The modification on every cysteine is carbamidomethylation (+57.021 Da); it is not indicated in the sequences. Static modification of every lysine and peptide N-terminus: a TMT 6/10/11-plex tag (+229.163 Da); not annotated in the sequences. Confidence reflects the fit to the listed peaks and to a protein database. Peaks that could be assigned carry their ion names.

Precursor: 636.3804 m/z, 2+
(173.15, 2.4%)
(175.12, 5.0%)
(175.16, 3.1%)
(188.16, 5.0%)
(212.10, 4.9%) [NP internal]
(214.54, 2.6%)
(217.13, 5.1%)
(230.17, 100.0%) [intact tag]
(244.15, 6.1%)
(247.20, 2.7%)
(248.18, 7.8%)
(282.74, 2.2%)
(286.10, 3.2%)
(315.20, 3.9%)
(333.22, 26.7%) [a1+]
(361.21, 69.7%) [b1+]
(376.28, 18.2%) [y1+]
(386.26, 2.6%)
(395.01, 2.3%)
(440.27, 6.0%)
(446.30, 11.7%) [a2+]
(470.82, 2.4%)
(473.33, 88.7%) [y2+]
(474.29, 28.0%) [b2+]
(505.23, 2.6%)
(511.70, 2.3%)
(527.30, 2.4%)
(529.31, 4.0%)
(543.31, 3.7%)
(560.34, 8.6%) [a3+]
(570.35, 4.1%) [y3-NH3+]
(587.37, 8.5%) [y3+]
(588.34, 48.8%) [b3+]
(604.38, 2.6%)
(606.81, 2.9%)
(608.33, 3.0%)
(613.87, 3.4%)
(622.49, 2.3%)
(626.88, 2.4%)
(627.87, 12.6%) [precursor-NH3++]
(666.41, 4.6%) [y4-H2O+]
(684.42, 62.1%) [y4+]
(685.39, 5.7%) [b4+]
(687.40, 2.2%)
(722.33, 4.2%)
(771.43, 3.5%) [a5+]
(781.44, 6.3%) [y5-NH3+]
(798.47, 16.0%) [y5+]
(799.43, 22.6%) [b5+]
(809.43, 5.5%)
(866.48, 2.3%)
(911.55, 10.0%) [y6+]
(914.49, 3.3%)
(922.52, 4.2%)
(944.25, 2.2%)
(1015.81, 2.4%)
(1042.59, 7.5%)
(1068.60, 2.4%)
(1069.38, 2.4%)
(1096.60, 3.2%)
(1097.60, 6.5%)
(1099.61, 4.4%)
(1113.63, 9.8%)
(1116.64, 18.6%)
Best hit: MINPNPK
Confidence in the match: 99%
Modified residues: only the fixed ones; Monoisotopic mass: 1270.7473 Da; Cleavages seen: 6 of 6; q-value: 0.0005; Precursor neutral mass: 1270.746 Da

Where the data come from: The proteins were cleaved with trypsin. Recorded on Orbitrap Fusion Lumos.